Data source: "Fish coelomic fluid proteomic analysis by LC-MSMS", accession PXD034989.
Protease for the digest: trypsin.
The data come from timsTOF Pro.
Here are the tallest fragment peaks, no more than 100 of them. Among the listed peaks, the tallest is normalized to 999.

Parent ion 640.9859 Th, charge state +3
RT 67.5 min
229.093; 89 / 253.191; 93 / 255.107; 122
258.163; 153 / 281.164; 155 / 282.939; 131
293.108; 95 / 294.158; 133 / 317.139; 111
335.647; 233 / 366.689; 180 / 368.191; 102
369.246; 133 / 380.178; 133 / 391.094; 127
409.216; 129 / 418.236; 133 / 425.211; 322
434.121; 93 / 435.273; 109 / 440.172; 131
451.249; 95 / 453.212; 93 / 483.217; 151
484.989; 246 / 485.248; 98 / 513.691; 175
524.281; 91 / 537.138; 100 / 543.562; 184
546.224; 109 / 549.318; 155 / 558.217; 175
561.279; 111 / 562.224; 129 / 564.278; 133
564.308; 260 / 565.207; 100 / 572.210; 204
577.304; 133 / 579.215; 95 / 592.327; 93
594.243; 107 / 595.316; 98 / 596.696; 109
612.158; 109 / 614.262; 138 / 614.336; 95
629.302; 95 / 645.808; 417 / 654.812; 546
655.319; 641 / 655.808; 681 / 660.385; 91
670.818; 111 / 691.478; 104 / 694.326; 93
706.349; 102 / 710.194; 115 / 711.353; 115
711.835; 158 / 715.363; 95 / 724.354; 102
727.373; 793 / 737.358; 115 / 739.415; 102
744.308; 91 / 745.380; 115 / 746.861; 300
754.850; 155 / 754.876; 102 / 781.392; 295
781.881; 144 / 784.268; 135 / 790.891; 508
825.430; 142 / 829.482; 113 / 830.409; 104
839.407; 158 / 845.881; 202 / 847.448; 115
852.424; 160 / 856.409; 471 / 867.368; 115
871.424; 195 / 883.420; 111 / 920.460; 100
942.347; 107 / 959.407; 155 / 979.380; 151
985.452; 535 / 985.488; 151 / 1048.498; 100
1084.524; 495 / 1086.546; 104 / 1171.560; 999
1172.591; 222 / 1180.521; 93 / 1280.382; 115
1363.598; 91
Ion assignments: 229.093 b3 | 366.689 b8-18^2+ | 409.216 int(ASIH) | 425.211 int(SIHS) | 435.273 y3 | 483.217 b6-17 | 564.308 y4 | 595.316 b7-18 | 645.808 y10-18^2+ | 654.812 y10^2+ | 655.319 y10^2+ isotope | 670.818 b13-17^2+ | 711.353 y11^2+ | 727.373 y5 | 754.876 y12^2+ | 781.392 y13-18^2+ | 781.881 y13-17^2+ | 839.407 y6-17 | 856.409 y6 | 985.452 y7 | 1048.498 b11-17 | 1084.524 y8 | 1171.560 y9
Possible identities:
1. GGNLASIHSVEEYEFLR, secure
PTMs: none; Elemental formula: C85H129N23O28; Theoretical neutral mass: 1919.9377 Da; Precursor mass error: -1.0 ppm; Explained intensity: 40%; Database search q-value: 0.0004; From protein: Galactose-specific lectin nattectin-like (LOC116046602, A0A8C9Z694); Observed mass: 1919.936 Da; Residues whose order the peaks leave open: G1-N3, L4-A5, F15-R17